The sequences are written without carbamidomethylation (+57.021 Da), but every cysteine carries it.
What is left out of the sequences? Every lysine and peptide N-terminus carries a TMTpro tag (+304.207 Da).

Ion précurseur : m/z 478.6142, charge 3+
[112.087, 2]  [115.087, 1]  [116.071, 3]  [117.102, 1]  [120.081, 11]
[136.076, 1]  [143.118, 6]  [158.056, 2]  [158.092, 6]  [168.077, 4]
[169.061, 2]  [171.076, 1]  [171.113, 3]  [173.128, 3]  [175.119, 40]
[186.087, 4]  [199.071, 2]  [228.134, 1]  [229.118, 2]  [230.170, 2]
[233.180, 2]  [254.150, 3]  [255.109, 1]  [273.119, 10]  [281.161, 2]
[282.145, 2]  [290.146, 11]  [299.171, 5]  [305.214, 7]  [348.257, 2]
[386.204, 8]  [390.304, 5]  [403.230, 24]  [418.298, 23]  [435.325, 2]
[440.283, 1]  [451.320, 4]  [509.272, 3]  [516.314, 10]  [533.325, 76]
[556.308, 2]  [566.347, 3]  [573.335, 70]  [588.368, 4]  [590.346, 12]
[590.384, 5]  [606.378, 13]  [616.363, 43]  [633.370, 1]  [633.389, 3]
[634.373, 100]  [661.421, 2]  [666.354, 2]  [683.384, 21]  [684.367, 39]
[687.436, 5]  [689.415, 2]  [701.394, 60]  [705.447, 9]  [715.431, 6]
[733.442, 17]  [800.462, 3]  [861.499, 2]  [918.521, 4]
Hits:
  LDTVQGILDR [99%]
Modifications: only the fixed ones
Formula: C56[13C]7H109N15[15N]2O20
Error: -0.2 ppm
Matched intensity: 87%
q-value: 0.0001
Order taken from the database: none
Ion assignments: 112.087 = Imm-R-NH3, 143.118 = GI-CO internal, 158.092 = y1-NH3, 171.113 = GI internal, 175.119 = y1, 186.087 = QG internal, 228.134 = VQ internal, 229.118 = LD internal, 273.119 = y2-NH3, 290.146 = y2, 299.171 = QGI internal, 305.214 = cleaved tag, 386.204 = y3-NH3, 390.304 = a1, 403.230 = y3, 418.298 = b1, 516.314 = y4, 533.325 = b2, 556.308 = y5-NH3, 573.335 = y5, 606.378 = a3, 616.363 = b3-H2O, 634.373 = b3, 683.384 = y6-H2O, 684.367 = y6-NH3, 701.394 = y6, 705.447 = a4, 715.431 = b4-H2O, 733.442 = b4, 800.462 = y7, 861.499 = b5, 918.521 = b6

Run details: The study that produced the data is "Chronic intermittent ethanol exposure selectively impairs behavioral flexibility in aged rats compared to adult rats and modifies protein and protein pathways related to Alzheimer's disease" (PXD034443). Sample: Rattus norvegicus. The sample: material: hippocampus; time: aged (70 weeks old at start); tmt mix: ethanol gavage and water gavage rats; fraction: 3. Cleaved with trypsin. The mass spectrometer used for acquisition was Q Exactive HF.